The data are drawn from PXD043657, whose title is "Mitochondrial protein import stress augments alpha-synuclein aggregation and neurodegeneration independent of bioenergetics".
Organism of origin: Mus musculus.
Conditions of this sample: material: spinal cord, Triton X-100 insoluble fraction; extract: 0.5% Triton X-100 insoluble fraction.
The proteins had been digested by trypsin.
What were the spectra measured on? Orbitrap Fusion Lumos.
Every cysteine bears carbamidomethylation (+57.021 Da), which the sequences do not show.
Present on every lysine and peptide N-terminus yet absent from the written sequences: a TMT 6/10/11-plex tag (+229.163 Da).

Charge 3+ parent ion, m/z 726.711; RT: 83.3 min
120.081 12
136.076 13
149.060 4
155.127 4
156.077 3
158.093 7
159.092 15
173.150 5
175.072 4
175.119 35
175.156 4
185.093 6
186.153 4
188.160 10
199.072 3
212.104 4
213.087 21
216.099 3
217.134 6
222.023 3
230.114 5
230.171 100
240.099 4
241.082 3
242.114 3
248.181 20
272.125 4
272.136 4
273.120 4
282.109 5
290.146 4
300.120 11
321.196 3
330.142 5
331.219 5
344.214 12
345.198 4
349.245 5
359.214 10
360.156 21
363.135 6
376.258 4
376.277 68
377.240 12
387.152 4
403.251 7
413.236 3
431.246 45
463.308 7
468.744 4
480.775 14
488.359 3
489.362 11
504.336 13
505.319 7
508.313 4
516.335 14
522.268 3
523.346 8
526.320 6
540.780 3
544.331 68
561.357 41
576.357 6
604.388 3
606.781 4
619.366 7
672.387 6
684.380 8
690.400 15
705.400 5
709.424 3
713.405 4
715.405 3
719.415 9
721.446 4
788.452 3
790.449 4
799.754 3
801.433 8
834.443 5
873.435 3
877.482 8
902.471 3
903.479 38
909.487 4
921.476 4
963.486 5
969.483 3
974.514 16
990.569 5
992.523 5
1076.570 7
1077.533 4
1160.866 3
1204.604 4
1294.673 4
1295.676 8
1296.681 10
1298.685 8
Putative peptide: NSLPFDAPDSSQEGQK [almost certain]
Modifications: only the fixed ones
Formula: C88[13C]8H150N22[15N]2O33
Monoisotopic mass: 2177.1006 Da
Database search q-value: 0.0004
Source protein: Hyccin 2 (Hycc2, Q8C729)
Protein positions: 284-299
Taxon: Mus musculus
Fragment ions: 376.277 y1, 504.336 y2, 561.357 y3, 690.400 y4, 992.523 y7, 1204.604 y9, 344.214 b1, 431.246 b2, 544.331 b3, 788.452 b5, 903.479 b6, 974.514 b7, 672.387 y4-H2O, 801.433 y5-NH3, 413.236 b2-H2O, 526.320 b3-H2O, 403.251 a2, 516.335 a3, 282.109 PDS-H2O internal, 300.120 PDS internal, 360.156 PFD internal, 387.152 PDSS internal, 120.081 imm F, 230.171 whole tag